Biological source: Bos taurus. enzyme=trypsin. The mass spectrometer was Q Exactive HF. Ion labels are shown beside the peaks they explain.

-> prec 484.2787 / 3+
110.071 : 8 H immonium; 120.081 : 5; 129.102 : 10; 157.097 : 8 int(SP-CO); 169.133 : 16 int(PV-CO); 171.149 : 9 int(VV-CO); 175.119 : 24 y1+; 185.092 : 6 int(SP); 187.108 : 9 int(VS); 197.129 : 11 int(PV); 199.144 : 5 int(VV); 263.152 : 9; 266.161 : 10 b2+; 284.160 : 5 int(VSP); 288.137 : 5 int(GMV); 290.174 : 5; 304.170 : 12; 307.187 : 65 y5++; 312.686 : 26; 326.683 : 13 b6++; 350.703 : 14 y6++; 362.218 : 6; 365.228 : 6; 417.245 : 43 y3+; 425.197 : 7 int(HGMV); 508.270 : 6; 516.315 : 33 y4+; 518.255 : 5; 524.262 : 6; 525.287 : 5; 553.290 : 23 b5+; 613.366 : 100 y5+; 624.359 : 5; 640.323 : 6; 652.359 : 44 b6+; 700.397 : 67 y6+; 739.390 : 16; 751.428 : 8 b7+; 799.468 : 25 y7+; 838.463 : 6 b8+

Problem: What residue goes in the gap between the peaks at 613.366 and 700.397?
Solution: That is a gap of 87.031, so it matches serine (S) (residue mass 87.032).

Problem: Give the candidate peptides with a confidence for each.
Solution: KHGMVVVSPVLER
Conf.: high, 99%

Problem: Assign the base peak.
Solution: m/z 613.366 corresponds to y5+, i.e. the last 5 residues (PVLER), charge 1+.

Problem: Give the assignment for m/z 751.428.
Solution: At m/z 751.428: b7+, corresponding to the first 7 residues (KHGMVVV), charge 1+.